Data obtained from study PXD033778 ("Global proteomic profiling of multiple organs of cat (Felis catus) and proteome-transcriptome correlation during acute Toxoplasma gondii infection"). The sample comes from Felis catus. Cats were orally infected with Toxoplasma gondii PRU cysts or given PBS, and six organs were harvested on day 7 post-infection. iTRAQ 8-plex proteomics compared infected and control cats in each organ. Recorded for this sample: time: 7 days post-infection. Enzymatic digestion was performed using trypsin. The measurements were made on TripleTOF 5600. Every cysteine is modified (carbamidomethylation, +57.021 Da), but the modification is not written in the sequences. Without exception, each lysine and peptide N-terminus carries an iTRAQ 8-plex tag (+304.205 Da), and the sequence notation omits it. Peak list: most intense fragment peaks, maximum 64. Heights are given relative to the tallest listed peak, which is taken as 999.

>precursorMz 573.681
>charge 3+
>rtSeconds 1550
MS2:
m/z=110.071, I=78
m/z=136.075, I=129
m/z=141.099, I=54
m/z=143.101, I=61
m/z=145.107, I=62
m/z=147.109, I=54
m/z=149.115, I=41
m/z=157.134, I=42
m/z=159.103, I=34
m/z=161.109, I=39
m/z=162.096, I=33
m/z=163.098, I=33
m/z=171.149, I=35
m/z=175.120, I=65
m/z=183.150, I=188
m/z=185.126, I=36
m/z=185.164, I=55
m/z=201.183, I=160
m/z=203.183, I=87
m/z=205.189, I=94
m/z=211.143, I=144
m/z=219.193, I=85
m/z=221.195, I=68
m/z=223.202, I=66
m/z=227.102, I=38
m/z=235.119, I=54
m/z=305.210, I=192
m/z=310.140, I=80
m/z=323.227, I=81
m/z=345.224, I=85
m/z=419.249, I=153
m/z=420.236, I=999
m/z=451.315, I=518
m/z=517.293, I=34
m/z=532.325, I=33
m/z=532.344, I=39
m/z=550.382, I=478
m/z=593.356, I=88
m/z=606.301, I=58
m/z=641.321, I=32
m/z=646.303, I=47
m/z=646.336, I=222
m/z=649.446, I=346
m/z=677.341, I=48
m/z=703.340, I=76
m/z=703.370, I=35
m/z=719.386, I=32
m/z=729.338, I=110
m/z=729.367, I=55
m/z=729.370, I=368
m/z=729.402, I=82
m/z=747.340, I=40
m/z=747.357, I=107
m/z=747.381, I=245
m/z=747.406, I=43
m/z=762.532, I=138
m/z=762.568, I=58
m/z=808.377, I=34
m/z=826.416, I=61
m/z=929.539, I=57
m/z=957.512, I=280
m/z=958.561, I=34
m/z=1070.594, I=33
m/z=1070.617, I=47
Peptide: DPETPIIVVK, 90%
Elemental formula: C65[13C]14H135N17[15N]2O22; Monoisotopic mass: 1718.0439 Da; Matched intensity: 57%; Protein match: Villin-1 (VIL1, A0ABI7YPH3); Residues: 690-699; Organism: Felis catus; Observed mass: 1718.021 Da; Order not shown by the fragments: P5-I6
Explained peaks:
211.14 → int. PI
227.10 → int. PE
305.21 → cleaved tag
420.24 → b1
451.32 → y1
517.29 → b2
550.38 → y2
646.34 → b3
649.45 → y3
719.39 → a4
729.37 → b4-18
747.38 → b4
762.53 → y4
826.42 → b5-18
957.51 → b6
1070.59 → b7